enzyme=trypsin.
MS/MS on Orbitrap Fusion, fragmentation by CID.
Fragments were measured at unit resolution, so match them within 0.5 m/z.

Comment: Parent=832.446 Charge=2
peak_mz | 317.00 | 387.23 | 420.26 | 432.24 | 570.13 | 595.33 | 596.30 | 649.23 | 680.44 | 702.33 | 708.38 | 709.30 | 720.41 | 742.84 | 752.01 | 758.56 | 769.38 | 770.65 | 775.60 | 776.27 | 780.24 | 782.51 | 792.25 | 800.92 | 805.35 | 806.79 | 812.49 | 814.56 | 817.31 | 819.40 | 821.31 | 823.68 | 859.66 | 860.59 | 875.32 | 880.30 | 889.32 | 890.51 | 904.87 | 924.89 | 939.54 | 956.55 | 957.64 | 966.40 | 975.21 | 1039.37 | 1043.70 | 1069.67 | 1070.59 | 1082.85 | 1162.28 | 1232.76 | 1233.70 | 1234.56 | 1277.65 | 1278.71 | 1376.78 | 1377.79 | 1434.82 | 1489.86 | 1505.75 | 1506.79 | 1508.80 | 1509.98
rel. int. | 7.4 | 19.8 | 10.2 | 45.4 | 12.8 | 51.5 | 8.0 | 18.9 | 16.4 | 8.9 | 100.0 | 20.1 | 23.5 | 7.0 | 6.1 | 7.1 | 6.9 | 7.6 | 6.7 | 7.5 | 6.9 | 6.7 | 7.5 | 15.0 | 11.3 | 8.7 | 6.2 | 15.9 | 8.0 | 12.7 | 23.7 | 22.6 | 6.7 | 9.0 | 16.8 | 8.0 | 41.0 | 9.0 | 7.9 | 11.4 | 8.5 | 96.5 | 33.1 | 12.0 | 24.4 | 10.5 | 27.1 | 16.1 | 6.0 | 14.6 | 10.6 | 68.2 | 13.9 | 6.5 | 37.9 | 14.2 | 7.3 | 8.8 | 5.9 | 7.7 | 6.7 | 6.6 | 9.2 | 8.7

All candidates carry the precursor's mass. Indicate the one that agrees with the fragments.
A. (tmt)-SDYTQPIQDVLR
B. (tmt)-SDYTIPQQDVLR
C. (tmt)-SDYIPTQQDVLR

Option C: (tmt)-SDYIPTQQDVLR.

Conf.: 0.99
Peak assignments: 387.23 = y3+, 432.24 = b2+, 595.33 = b3+, 596.30 = b3+ isotope, 680.44 = a4+, 708.38 = b4+, 709.30 = b4+ isotope, 758.56 = y6+, 805.35 = b5+, 823.68 = precursor-H2O++, 939.54 = y8-NH3+, 956.55 = y8+, 957.64 = y8+ isotope, 1069.67 = y9+, 1070.59 = y9+ isotope, 1232.76 = y10+, 1233.70 = y10+ isotope, 1277.65 = b9+, 1278.71 = b9+ isotope, 1376.78 = b10+, 1489.86 = b11+